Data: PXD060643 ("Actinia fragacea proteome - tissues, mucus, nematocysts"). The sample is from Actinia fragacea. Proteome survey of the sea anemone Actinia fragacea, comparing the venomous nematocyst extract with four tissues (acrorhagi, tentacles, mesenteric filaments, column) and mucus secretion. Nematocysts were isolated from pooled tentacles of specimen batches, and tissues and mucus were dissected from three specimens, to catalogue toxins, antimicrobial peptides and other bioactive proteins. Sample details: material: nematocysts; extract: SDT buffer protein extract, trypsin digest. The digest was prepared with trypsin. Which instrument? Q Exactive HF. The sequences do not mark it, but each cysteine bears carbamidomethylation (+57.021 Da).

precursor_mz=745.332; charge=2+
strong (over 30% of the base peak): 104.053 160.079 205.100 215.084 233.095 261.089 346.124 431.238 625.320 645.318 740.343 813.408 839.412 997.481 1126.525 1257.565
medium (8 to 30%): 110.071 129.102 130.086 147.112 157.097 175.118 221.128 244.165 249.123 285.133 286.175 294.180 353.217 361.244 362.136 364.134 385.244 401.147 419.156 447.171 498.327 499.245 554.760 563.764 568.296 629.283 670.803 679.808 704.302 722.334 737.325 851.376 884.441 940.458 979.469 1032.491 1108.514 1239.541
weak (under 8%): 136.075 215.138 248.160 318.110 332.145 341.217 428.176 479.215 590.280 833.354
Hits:
  MTMEGTVN(deam)GHHFK	99%
PTMs: deamidation on N8 | Calculated monoisotopic mass: 1488.6490 Da | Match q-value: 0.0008 | Measured neutral mass: 1488.649 Da | Order not shown by the fragments: none
Peak identities:
* 233.10 = b2
* 997.48 = y9
* 205.10 = a2
* 104.05 = imm(M)
* 215.08 = b2-H2O
* 1126.53 = y10
* 625.32 = y5
* 740.34 = y6
* 431.24 = y3
* 346.12 = b3-H2O
* 1257.57 = y11
* 261.09 = int. ME
* 839.41 = y7
* 147.11 = y1
* 294.18 = y2
* 1108.51 = y10-H2O
* 129.10 = y1-H2O
* 110.07 = imm(H)
* 979.47 = y9-H2O
* 940.46 = y8
* 285.13 = int. HF
* 629.28 = y11++
* 362.14 = int. TME
* 563.76 = y10++
* 554.76 = y10-H2O++
* 679.81 = y12++
* 499.25 = y9++
* 1239.54 = y11-H2O
* 364.13 = b3
* 130.09 = y1-NH3
* 568.30 = y4
* 447.17 = int. N(deam)GHH
* 419.16 = int. TMEG
* 670.80 = y12-H2O++
* 318.11 = int. MEG
* 332.15 = int. GHH
* 479.22 = int. GHHF